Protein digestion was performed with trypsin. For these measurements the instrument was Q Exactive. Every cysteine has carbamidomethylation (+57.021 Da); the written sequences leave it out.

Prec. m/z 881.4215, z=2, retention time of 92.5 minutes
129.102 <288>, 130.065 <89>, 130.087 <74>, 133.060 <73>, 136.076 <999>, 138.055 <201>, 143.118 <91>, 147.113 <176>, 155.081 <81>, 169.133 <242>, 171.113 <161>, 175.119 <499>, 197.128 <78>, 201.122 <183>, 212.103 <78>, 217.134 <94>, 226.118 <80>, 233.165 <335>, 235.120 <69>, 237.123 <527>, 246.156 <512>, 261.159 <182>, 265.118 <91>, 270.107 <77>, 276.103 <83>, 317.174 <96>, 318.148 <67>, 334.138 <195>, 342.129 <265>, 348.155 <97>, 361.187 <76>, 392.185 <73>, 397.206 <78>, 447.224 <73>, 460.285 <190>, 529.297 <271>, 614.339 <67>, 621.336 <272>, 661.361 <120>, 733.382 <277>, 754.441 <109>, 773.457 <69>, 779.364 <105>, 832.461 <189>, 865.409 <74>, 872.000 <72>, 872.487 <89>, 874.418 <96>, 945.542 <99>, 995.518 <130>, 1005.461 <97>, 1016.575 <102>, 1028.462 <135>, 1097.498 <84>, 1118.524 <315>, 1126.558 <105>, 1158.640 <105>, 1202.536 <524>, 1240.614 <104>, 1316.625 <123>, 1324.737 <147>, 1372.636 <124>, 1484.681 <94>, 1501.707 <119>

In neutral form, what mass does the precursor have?
Subtract 1.00728 from the m/z and multiply the result by 2: 1760.828 Da.

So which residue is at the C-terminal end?
Arginine [R].

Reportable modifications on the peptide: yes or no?
No, there is none to report.

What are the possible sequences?
#1 IFGELSSYEDFLDAR, 0.98

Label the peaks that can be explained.
imm. Y at 136.076; y1 at 175.119; a2 at 233.165; y2 at 246.156; b2 at 261.159; int. FGE at 334.138; y3 at 361.187; b4 at 447.224; y5 at 621.336; y7 at 865.409; y8 at 1028.462; y9-H2O at 1097.498; y10 at 1202.536

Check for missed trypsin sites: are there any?
The peptide contains none.

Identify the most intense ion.
The identity of the m/z 136.076 peak is imm. Y: the immonium ion of tyrosine.

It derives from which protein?
Leucyl-cystinyl aminopeptidase (JEQ12_017118, A0A836AH39), residues 501 to 515; number of other genes with the same peptide: 1.

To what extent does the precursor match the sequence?
Referenced to the computed m/z of 881.4201, the error is +1.5 ppm.